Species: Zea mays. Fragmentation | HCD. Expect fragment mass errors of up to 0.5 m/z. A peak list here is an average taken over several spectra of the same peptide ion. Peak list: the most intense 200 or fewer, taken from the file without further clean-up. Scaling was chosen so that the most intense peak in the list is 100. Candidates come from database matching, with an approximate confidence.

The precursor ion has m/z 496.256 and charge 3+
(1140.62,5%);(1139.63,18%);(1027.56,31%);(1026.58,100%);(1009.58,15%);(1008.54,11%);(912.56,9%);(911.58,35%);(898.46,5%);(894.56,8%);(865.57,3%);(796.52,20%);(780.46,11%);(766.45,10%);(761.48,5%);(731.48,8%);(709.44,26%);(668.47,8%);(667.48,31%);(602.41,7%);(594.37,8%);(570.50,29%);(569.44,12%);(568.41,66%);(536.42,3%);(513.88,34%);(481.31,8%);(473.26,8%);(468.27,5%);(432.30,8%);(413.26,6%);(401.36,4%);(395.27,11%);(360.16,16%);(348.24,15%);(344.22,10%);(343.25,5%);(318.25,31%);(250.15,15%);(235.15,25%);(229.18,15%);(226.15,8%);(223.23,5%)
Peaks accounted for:
  223.23 y6+++
  318.25 y3+
  343.25 y9+++
  348.24 b3+
  413.26 y4-H2O+
  513.88 y9++
  568.41 y5+
  569.44 y5+ M+1
  570.50 y10++
  667.48 y6+
  668.47 y6+ M+1
  796.52 y7+
  894.56 y8-NH3+
  911.58 y8+
  912.56 y8+ M+1
  1008.54 y9-H2O+
  1009.58 y9-NH3+
  1026.58 y9+
  1027.56 y9+ M+1
  1139.63 y10+
  1140.62 y10+ M+1
First choice: LYALDDEVHLGNK - near certain
Modified residues: none; Molecular formula: C66H103N17O22; Explained intensity: 69%; Residues whose order the peaks leave open: L1-A3, H9-L10, G11-K13